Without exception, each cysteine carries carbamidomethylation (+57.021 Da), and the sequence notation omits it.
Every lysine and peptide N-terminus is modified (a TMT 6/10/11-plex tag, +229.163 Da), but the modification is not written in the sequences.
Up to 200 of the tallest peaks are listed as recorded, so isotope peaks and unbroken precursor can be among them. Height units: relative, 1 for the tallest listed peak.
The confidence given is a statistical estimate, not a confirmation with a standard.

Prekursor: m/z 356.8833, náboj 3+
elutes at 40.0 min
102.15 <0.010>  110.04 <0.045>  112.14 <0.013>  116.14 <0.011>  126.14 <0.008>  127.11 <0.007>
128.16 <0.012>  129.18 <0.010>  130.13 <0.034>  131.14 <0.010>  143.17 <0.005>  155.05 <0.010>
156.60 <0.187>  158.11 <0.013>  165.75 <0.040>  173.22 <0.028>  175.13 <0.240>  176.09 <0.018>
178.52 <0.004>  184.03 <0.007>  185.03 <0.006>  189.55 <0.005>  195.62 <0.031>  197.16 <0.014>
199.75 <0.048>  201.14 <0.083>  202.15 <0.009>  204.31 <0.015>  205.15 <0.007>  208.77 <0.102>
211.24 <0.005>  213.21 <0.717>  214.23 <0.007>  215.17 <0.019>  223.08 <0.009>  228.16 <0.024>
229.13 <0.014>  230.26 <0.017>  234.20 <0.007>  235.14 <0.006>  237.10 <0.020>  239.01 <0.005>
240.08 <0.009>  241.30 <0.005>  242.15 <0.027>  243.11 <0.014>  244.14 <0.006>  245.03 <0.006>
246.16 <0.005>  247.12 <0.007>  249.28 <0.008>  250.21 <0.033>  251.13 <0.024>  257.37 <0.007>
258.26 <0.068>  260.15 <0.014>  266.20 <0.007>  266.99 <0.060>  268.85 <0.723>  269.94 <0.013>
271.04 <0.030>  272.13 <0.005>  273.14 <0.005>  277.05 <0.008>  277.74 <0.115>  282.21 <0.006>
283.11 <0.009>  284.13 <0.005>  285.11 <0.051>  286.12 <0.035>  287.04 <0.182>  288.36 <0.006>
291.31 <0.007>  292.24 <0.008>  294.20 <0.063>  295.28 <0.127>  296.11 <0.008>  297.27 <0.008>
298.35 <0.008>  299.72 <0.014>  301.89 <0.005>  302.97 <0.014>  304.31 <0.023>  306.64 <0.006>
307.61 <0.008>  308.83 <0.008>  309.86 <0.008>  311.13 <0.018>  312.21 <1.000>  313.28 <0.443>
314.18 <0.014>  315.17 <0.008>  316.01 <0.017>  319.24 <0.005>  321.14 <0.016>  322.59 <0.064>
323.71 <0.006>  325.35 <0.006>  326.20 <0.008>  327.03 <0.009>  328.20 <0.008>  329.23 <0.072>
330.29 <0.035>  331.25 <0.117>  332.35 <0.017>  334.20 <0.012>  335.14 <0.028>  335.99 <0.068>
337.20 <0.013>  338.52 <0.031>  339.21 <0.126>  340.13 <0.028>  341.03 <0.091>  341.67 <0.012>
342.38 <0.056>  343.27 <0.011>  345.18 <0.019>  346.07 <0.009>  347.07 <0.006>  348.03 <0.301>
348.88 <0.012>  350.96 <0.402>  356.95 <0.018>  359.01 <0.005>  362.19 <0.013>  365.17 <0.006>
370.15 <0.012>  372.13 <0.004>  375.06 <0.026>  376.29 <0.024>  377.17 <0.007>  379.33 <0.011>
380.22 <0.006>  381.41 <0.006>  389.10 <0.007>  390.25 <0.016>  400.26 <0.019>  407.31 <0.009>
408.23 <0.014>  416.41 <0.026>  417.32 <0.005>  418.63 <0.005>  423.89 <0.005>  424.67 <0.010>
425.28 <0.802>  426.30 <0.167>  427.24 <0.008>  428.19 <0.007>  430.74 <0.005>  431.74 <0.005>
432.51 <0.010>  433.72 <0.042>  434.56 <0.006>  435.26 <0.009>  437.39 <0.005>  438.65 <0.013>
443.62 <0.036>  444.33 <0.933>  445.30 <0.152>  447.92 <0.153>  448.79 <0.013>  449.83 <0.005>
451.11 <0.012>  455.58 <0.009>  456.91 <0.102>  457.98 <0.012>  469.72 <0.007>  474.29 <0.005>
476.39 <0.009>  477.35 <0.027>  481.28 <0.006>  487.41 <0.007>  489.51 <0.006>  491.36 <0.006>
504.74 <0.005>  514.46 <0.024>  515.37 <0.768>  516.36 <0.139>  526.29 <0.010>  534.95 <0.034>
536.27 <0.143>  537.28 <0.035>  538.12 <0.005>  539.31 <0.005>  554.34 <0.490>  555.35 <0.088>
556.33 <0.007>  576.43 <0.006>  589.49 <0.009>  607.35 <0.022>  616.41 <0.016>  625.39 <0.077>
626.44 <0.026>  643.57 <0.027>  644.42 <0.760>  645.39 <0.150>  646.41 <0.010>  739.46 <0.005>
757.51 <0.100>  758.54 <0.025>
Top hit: TIAELHR
Estimated probability: 99%
Runners-up: none found
Calculated monoisotopic mass: 1067.6290 Da; Matched intensity: 60%; Bond coverage: 6 of 6; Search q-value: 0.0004; Protein match: Calcium-binding and coiled-coil domain-containing protein 1 (Calcoco1, Q8CGU1); Protein positions: 376-382; Neutral mass: 1067.628 Da
Peak identities: immonium H 110.04, y2++ 156.60, y1 175.13, y3++ 213.21, y4++ 277.74, y2-H2O 294.20, y2 312.21, b1 331.25, parent-H2O+++ 350.96, a2 416.41, y3 425.28, b2 444.33, b2 isotope 445.30, b6++ 447.92, b3 515.37, b3 isotope 516.36, y4 554.34, y4 isotope 555.35, y5 625.39, b4 644.42, b4 isotope 645.39, b5 757.51, b5 isotope 758.54

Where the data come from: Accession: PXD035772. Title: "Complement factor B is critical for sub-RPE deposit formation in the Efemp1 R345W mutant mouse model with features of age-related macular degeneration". Sample: Mus musculus. Digestion: trypsin. The measurements used Orbitrap Fusion Lumos as the mass spectrometer and CID for fragmentation. MS2 resolution: low (0.5 m/z tolerance).